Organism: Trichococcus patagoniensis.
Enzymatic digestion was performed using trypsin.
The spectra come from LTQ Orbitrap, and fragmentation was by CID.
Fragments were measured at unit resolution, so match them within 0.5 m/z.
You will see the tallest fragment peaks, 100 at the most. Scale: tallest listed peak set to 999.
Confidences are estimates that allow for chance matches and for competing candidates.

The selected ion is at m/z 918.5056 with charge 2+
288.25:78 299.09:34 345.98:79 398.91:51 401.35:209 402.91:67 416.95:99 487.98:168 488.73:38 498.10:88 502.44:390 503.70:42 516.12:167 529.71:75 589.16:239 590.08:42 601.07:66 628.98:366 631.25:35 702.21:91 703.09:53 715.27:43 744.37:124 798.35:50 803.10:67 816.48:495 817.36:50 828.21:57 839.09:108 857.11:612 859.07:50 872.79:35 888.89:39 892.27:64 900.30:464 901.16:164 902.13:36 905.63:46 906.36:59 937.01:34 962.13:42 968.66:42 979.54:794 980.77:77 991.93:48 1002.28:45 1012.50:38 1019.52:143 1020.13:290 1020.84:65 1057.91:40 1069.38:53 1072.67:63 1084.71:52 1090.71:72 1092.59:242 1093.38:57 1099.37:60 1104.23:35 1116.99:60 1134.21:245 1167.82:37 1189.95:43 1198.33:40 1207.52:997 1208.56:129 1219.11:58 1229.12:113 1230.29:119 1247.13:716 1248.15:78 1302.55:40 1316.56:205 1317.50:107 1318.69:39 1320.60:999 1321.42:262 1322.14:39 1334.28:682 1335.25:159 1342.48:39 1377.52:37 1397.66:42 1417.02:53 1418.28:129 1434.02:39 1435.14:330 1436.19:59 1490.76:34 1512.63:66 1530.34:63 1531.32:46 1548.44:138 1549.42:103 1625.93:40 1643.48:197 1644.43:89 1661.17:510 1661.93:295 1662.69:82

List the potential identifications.
  MVDGIIDLYNLSTLIR 99%

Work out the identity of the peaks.
y11 1320.60, y10 1207.52, y8 979.54, b12 1334.28, b8 857.11, y7 816.48, y4 502.44, b6 628.98, b9 1020.13, y11 isotope 1321.42, b10 1134.21, y9 1092.59, y5 589.16, y3 401.35, b12-18 1316.56, a5 487.98, b5 516.12, b12 isotope 1335.25, b14 1548.44, y10 isotope 1208.56, b7 744.37, b14 isotope 1549.42, y6 702.21, b5-18 498.10, b3 345.98, y2 288.25, b4 402.91, a6 601.07, y6 isotope 703.09, y7 isotope 817.36, y7-18 798.35, b9-18 1002.28, y5 isotope 590.08, y11-18 1302.55, y13 1490.76

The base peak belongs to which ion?
You are looking at y11 at m/z 1320.60, which corresponds to the last 11 residues (IDLYNLSTLIR), charge 1+.